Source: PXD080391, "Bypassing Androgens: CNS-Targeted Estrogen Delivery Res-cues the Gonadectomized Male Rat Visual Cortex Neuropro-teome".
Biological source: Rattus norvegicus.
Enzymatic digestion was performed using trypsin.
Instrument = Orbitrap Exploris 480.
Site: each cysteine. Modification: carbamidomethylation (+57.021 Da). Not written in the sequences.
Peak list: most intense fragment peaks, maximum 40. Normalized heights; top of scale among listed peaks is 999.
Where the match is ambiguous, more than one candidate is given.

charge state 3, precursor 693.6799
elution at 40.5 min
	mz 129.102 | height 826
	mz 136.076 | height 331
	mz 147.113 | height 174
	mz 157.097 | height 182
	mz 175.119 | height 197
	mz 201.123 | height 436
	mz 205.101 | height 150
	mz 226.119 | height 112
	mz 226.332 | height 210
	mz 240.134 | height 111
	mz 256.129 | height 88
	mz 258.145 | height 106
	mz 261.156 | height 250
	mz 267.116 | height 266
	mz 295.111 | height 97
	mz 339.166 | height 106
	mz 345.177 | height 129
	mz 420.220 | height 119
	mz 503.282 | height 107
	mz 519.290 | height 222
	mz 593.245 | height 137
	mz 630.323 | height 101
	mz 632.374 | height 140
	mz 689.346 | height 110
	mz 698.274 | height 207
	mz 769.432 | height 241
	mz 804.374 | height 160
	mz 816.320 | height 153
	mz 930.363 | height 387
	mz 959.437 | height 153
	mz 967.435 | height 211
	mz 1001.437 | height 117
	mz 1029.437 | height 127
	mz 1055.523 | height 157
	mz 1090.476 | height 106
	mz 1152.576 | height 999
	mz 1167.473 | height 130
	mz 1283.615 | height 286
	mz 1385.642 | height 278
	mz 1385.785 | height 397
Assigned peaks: y1 +K at 147.113 | y2 +N at 261.156 | y4 +LE at 503.282 | y6 +AD at 689.346 | y6++ at 345.177 | y7 +D at 804.374 | y8 +Y at 967.435 | y1-H2O at 129.102 | b3-H2O at 339.166 | a2 at 201.123 | imm. Y at 136.076
Proposed peptide: EVQEKIEQKYDADLENK (confidence 0.90)
Modified residues: none; Chemical formula: C89H143N23O34; Matched intensity: 32%; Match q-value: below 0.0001; Protein: Transgelin-3 (Tagln3, P37805); Residues: 13-29; Measured neutral mass: 2078.018 Da; Order not shown by the fragments: E1-K9, A12-D13, L14-E15
Probable co-eluting peptide: TMHGHDHNVSSVAIMPNGDHIVSASR [z=4] - y1 at 175.119 | y4 at 420.220 | y5 at 519.290 | y6 at 632.374 | y7 at 769.432 | b7 at 816.320 | b8 at 930.363 | b9 at 1029.437 | y10 at 1055.523 | y11 at 1152.576 | y12 at 1283.615